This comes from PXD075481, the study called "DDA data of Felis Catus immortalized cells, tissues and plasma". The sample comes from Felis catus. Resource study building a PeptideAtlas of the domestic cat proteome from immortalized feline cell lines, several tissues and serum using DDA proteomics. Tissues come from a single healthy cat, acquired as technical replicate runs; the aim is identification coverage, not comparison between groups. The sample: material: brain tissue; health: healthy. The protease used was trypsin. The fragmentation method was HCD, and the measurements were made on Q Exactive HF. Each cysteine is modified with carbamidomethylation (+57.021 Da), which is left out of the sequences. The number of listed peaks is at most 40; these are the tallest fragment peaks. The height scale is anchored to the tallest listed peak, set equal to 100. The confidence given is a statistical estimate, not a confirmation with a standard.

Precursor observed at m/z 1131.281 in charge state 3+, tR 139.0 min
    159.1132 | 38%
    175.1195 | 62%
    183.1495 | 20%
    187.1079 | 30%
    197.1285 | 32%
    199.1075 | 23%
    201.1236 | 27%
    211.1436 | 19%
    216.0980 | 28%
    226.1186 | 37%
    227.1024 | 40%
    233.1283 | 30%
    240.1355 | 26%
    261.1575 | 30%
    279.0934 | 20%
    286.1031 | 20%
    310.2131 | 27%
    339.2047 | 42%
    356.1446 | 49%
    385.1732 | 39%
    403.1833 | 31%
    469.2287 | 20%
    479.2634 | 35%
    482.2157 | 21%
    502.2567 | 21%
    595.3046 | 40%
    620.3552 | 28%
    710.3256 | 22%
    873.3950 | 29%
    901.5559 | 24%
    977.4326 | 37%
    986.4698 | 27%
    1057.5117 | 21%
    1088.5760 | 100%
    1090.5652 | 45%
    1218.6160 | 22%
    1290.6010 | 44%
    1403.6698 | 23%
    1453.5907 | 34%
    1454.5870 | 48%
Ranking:
1. RFEETGQELAELLEEEKLSCVPVLIFANK (60%)
Precursor neutral mass: 3390.821 Da
Ions assigned:
y4^2: 240.1355
y2: 261.1575
y4: 479.2634
y8: 901.5559
b8: 977.4326
b11: 1290.6010